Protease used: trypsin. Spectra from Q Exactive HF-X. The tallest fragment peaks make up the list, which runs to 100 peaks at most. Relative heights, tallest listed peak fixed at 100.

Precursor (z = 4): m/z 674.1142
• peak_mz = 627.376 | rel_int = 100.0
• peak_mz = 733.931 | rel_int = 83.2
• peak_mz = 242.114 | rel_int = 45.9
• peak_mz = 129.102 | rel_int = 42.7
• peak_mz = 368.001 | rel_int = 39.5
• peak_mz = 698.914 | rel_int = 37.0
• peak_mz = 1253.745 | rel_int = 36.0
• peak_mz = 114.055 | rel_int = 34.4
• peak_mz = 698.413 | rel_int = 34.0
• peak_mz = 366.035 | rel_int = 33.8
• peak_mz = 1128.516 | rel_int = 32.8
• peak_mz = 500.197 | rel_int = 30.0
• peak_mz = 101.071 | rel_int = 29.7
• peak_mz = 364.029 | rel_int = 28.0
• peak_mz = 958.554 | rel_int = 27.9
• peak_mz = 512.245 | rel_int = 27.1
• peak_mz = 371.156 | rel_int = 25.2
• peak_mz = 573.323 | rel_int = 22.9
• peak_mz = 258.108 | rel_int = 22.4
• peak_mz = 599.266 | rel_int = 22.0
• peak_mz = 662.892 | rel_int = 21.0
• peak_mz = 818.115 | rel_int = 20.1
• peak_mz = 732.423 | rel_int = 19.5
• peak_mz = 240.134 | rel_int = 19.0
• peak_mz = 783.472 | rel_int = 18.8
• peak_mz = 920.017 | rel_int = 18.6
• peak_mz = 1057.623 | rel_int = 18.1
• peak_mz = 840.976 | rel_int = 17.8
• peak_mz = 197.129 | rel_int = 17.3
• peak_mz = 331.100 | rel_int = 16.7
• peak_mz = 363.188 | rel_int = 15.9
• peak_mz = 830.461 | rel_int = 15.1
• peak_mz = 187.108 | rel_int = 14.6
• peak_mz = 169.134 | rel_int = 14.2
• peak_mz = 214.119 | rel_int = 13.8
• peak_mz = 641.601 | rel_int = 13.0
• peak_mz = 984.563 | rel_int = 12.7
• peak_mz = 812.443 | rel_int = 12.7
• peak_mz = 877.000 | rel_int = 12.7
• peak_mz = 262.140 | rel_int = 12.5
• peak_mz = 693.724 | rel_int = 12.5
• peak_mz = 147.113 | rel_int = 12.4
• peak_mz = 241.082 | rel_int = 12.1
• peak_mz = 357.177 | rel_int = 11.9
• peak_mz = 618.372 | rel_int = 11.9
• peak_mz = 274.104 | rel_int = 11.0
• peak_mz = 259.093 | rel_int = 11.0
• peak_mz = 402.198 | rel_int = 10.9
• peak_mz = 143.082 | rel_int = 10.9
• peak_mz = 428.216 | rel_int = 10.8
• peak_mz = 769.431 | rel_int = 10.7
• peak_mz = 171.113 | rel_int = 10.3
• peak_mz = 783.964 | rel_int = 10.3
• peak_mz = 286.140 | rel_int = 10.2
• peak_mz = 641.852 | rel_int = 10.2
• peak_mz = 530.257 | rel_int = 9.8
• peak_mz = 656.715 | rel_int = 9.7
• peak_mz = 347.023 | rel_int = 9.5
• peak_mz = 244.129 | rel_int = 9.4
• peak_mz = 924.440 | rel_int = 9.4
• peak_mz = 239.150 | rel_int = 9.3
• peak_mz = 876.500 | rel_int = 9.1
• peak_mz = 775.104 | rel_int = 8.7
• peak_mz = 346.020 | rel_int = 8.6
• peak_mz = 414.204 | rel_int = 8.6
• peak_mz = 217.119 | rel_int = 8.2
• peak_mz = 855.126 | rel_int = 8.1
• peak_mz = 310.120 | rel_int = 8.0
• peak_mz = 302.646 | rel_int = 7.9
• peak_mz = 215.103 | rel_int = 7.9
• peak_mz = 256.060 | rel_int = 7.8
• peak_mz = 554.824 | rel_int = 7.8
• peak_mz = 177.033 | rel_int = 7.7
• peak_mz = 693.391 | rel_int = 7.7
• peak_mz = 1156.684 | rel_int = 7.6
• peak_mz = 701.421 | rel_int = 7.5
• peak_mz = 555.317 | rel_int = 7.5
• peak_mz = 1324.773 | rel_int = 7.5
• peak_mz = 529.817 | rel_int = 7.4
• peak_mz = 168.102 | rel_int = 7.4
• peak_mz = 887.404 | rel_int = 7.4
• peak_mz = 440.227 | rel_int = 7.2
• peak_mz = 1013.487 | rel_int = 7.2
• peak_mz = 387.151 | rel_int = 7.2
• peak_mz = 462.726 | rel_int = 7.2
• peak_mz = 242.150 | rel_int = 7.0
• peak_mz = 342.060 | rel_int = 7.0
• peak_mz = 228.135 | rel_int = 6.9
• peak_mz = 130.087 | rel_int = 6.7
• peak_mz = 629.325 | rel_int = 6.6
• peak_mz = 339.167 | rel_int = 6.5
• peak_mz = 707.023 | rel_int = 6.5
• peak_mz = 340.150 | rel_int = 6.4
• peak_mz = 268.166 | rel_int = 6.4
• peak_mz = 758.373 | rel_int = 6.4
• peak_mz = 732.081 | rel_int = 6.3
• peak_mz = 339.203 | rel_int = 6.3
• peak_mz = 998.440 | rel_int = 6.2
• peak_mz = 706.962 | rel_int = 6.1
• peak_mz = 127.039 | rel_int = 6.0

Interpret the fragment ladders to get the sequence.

The precursor sits at m/z 674.1142 with charge 4+, so the neutral mass is 2692.428 Da.

From the C-terminus, the y series, with water plus one proton (19.018) as its origin:
y1 147.113: +128.095 = K
y2 262.140: +115.027 = D
y3 363.188: +101.048 = T
y5 573.323: +210.135 = a gap consistent with L/I + P
y6 701.421: +128.098 = K
y7 830.461: +129.040 = E
y8 958.554: +128.093 = K
y9 1057.623: +99.069 = V
y10 1156.684: +99.061 = V
y11 1253.745: +97.061 = P
y12 1324.773: +71.028 = A
Intact peptide (MH+) less the final y ion: 1368.66 = a gap of unknown composition

b ladder as read from the N-terminus, with a proton (1.007) as the base:
b1 114.055: +113.048 = A with the terminal +42.01
b2 242.114: +128.059 = Q
b3 371.156: +129.042 = E
b4 500.197: +129.041 = E
b5 599.266: +99.069 = V
b? 1013.487: +414.221 = a gap of unknown composition
b? 1128.516: +115.029 = D

The complement of y 1324.773 lies 241.15 from b 1128.516: a gap consistent with L/I + Q

From these steps alone: (ac)-AQEEV{414.221}D{241.15}APVVKEK{210.135}TDK.

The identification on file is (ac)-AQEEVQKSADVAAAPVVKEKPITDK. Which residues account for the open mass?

414.221 = QKSA (calculated 414.223)
241.15 = VAA (calculated 241.143)
210.135 = PI (calculated 210.137)
Peptide mass: 2692.428 Da (calculated).

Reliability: confident
Peak labels: 101.071 -> immonium Q, 114.055 -> b1, 129.102 -> y1-H2O, 130.087 -> y1-NH3, 143.082 -> internal-AA, 147.113 -> y1, 169.134 -> internal-PV-CO, 171.113 -> internal-VA, 187.108 -> internal-DV-CO, 197.129 -> internal-PV, 214.119 -> a2, 215.103 -> internal-DV, 228.135 -> internal-VQ, 240.134 -> internal-AAP, 241.082 -> internal-EE-H2O, 242.114 -> b2, 242.150 -> internal-VAA, 244.129 -> y2-H2O, 258.108 -> internal-QE, 259.093 -> internal-EE, 262.140 -> y2, 268.166 -> internal-APV, 274.104 -> internal-SAD, 286.140 -> internal-ADV, 339.167 -> internal-EVQ-H2O, 339.203 -> internal-AAPV, 357.177 -> internal-EVQ, 363.188 -> y3, 371.156 -> b3, 387.151 -> internal-QEE, 402.198 -> internal-KSAD, 428.216 -> b7++, 462.726 -> b8-H2O++, 500.197 -> b4, 555.317 -> y5-H2O, 573.323 -> y5, 599.266 -> b5, 618.372 -> y11-H2O++, 627.376 -> y11++, 662.892 -> y12++, 698.413 -> y13++, 698.914 -> y13++ M+1, 701.421 -> y6, 732.081 -> y21+++, 733.931 -> y14++, 775.104 -> y22+++, 783.472 -> y15++, 812.443 -> y7-H2O, 818.115 -> y23+++, 830.461 -> y7, 840.976 -> y16++, 876.500 -> y17++, 877.000 -> y17++ M+1, 920.017 -> y18++, 924.440 -> b8-H2O, 958.554 -> y8, 1013.487 -> b9, 1057.623 -> y9, 1128.516 -> b10, 1156.684 -> y10, 1253.745 -> y11, 1324.773 -> y12